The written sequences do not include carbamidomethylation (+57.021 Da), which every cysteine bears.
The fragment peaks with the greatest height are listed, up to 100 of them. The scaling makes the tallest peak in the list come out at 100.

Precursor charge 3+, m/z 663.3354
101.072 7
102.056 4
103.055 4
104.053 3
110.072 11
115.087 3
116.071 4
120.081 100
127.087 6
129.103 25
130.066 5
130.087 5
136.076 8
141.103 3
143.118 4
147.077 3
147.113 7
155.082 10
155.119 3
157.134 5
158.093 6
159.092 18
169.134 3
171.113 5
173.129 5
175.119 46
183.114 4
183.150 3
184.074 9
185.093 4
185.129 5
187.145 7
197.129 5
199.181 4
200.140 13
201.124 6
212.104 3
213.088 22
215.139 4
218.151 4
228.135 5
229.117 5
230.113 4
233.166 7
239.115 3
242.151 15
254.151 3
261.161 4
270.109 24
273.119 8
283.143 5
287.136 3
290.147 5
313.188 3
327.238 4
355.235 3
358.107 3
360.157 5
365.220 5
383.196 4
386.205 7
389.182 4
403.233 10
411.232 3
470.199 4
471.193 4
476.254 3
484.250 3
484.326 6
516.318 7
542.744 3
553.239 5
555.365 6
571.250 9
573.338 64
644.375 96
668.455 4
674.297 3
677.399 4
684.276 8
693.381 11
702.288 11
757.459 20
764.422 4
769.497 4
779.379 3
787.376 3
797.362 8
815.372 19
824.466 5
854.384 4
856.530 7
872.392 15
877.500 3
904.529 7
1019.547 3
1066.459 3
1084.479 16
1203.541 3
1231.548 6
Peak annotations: imm(M) = 104.053, imm(H) = 110.072, imm(F) = 120.081, int(GP-CO) = 127.087, int(LG-CO) = 143.118, a2+ = 147.077, int(GP) = 155.082, int(IA-CO) = 157.134, y1-NH3+ = 158.093, int(LG) = 171.113, y1+ = 175.119, int(PD-CO) = 185.093, int(IA) = 185.129, int(LD-CO) = 201.124, int(PD) = 213.088, int(LD) = 229.117, int(FI-CO) = 233.166, int(TH) = 239.115, int(IAG) = 242.151, int(FI) = 261.161, int(GPD) = 270.109, y2-NH3+ = 273.119, y2+ = 290.147, int(IAGL) = 355.235, int(PDF) = 360.157, int(LGPD) = 383.196, y3-NH3+ = 386.205, y3+ = 403.233, b5+ = 470.199, y4+ = 516.318, b11++ = 542.744, b6-H2O+ = 553.239, b6+ = 571.250, y5+ = 573.338, y6+ = 644.375, a7+ = 674.297, b7-H2O+ = 684.276, b7+ = 702.288, y7+ = 757.459, a8+ = 787.376, b8-H2O+ = 797.362, b8+ = 815.372, b9-H2O+ = 854.384, b9+ = 872.392, y8+ = 904.529, y9+ = 1019.547, b11-H2O+ = 1066.459, b11+ = 1084.479, b12+ = 1231.548
Proposed peptide: SSGTHTMLGPDFIAGLLDR
Confidence in the match: 99%
Modified residues: none; Molecular formula: C86H138N24O28S; Share of listed intensity explained: 71%; Backbone bonds with an ion: 14 of 18; Species: Neurospora crassa; Neutral mass: 1986.984 Da

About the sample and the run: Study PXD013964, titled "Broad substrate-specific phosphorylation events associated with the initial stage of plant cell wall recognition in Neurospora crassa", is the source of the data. The specimen is from Neurospora crassa. Recorded for this sample: strain: FGSC 2489; genotype: wild type; medium: Vogel's salts, pre-grown on 2% sucrose; treatment: cellobiose; dose: 0.5%; time: 2 minute. The protease used was trypsin. Analysis was carried out on Q Exactive.